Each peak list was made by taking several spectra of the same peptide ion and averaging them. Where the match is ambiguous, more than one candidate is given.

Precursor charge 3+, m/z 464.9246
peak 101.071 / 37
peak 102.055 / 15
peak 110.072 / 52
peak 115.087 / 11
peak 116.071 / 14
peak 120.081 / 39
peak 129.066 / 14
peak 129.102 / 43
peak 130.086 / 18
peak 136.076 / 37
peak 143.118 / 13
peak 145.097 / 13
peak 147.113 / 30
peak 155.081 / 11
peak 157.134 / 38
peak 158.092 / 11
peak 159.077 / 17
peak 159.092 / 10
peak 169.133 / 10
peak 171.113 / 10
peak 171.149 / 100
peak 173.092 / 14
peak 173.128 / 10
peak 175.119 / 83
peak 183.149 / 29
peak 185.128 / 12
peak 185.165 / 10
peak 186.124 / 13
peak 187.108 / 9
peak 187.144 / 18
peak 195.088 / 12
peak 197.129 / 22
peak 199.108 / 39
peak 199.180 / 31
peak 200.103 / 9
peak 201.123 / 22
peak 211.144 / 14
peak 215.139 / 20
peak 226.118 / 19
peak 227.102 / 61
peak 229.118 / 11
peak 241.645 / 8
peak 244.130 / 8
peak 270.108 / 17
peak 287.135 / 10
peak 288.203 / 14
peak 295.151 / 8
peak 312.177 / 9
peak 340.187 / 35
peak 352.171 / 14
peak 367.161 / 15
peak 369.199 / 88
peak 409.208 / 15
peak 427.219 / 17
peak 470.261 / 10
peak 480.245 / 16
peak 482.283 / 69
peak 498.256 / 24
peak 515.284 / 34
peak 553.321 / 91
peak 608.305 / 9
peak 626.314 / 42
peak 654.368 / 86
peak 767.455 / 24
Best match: PELSAQLTAIGHR, 0.99
Mods: none
Molecular formula: C60H101N19O19
Theoretical neutral mass: 1391.7521 Da
Bonds covered: 11 of 12
Order taken from the database: P1-E2
Marked peaks: 175.119 = y1, 312.177 = y2, 369.199 = y3, 482.283 = y4, 241.645 = y4++, 553.321 = y5, 654.368 = y6, 767.455 = y7, 227.102 = b2, 340.187 = b3, 427.219 = b4, 498.256 = b5, 626.314 = b6, 158.092 = y1-NH3, 295.151 = y2-NH3, 352.171 = y3-NH3, 409.208 = b4-H2O, 480.245 = b5-H2O, 608.305 = b6-H2O, 199.108 = a2, 470.261 = a5, 143.118 = internal IG-CO, 145.097 = internal TA-CO, 155.081 = internal TA-H2O, 157.134 = internal AI-CO, 159.077 = internal SA, 171.113 = internal IG, 173.092 = internal TA, 173.128 = internal LS-CO, 185.128 = internal AI, 187.144 = internal LT-CO, 195.088 = internal GH, 197.129 = internal LT-H2O, 200.103 = internal AQ, 201.123 = internal LS, 215.139 = internal LT, 287.135 = internal SAQ, 101.071 = imm. Q, 102.055 = imm. E, 110.072 = imm. H

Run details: The sample material stems from Escherichia coli. Note that fragmentation was by HCD.